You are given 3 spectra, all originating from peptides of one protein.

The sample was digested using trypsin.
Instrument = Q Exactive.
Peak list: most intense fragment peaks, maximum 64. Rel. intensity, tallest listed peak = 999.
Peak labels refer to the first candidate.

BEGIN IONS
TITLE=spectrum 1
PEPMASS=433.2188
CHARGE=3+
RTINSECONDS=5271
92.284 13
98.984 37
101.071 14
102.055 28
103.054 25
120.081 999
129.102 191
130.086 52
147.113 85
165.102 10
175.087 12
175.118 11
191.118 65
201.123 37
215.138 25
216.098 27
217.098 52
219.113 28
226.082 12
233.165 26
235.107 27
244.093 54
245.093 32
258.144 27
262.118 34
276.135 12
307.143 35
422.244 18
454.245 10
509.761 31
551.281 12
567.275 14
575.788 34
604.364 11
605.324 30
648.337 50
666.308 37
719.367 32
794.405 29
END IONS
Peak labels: Imm-Q at 101.07, Imm-E at 102.06, Imm-F at 120.08, y1-H2O at 129.10, y1-NH3 at 130.09, y1 at 147.11, NE-CO internal at 216.10, NE-H2O internal at 226.08, NE internal at 244.09, b2-NH3 at 245.09, y2-NH3 at 258.14, b2 at 262.12, FQ internal at 276.14, y3 at 422.24, y7²⁺ at 454.25, y8-H2O²⁺ at 509.76, y4 at 551.28, y9²⁺ at 575.79, y5 at 666.31, y6 at 794.41
Sequence: FNEIKDEFQK - near certain

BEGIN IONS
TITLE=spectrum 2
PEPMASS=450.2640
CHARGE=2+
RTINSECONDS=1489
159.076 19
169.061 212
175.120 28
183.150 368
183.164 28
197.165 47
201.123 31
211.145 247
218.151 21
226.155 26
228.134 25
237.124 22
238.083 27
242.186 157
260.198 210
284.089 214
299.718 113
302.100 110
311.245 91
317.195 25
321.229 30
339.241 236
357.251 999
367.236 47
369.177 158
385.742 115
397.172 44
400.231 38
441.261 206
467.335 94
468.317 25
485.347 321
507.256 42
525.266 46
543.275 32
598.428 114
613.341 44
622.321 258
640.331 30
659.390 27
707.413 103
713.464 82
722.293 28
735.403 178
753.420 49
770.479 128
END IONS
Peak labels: a2 at 159.08, b2-H2O at 169.06, PI-CO internal at 183.15, PI internal at 211.15, KP internal at 226.16, y2-H2O at 242.19, y2 at 260.20, b3-H2O at 284.09, y5²⁺ at 299.72, b3 at 302.10, y3-H2O at 339.24, y3 at 357.25, y7²⁺ at 385.74, b4-H2O at 397.17, precursor-H2O²⁺ at 441.26, y4-H2O at 467.34, y4-NH3 at 468.32, y4 at 485.35, b5-H2O at 525.27, b5 at 543.28, y5 at 598.43, b6-H2O at 622.32, b6 at 640.33, y6 at 713.46, b7-H2O at 735.40, b7 at 753.42, y7 at 770.48
Sequence: EGDLKPIK - near certain

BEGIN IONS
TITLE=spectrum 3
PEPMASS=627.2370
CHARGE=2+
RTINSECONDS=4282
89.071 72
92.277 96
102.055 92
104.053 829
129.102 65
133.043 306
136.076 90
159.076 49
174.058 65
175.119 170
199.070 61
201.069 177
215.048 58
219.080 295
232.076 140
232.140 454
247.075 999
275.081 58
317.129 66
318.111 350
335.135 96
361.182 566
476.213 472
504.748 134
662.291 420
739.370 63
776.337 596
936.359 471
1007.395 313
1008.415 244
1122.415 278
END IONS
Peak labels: Imm-E at 102.06, Imm-M at 104.05, Imm-C(cam) at 133.04, y1 at 175.12, a2 at 219.08, AC[Carbamidomethyl] internal at 232.08, y2 at 232.14, b2 at 247.08, C[Carbamidomethyl]N internal at 275.08, b3 at 318.11, y3 at 361.18, y4 at 476.21, y5 at 662.29, y6 at 776.34, y7 at 936.36, y8 at 1007.40, y9 at 1122.42
Sequence: MDAC[Carbamidomethyl]NWDEGR - near certain

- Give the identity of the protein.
  Translation elongation factor alpha (THAPSDRAFT_41829, B8C995, Thalassiosira pseudonana).

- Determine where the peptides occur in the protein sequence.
  MDACNWDEGR (162-171), FNEIKDEFQK (172-181), EGDLKPIK (340-347).

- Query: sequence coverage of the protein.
  28 of 453 amino acid residues (6%).